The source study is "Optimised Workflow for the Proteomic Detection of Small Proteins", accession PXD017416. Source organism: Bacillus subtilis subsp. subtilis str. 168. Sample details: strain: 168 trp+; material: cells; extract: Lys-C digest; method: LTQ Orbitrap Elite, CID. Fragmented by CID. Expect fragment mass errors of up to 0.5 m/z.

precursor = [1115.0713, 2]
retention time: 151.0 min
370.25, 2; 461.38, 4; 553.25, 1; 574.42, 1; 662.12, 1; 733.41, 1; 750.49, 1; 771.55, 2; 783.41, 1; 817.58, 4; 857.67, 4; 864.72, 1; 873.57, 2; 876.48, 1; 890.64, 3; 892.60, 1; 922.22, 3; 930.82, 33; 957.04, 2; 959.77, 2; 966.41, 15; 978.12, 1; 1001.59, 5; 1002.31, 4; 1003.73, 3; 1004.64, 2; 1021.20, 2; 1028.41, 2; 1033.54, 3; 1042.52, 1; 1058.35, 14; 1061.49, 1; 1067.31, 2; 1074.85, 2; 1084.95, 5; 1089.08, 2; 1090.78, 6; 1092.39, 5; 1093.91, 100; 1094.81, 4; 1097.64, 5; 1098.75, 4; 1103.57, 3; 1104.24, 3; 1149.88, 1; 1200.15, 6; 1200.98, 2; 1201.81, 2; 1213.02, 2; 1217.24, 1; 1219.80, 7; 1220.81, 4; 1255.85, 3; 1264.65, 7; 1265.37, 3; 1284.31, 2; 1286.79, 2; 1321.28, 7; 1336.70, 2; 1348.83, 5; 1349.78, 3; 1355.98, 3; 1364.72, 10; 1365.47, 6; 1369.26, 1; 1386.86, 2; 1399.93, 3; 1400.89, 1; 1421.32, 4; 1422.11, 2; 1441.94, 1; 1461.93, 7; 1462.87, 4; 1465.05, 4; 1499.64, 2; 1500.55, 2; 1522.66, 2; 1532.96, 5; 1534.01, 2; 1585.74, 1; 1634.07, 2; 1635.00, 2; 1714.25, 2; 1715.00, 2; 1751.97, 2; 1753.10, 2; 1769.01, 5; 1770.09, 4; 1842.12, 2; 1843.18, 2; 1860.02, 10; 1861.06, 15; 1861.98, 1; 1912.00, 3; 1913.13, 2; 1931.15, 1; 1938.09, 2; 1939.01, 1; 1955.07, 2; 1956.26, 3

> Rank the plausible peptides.
[+43.0058]-ALAAPETALEESLC[+57.0215]RIWQK
Chance of being right: 0.85

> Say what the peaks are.
y3 461.38
y13 2+ 817.58
y6 890.64
y15 2+ 930.82
y16 2+ 966.41
y17 2+ 1001.59
y7 1003.73
y7 isotope 1004.64
y18 2+ 1058.35
y8 1090.78
y9 1219.80
y9 isotope 1220.81
y10 1348.83
y10 isotope 1349.78
y11 1461.93
y11 isotope 1462.87
y12 1532.96
y12 isotope 1534.01
y13 1634.07
y13 isotope 1635.00
b16 1769.01
b16 isotope 1770.09
y15-H2O 1842.12
y15-H2O isotope 1843.18
y15 1860.02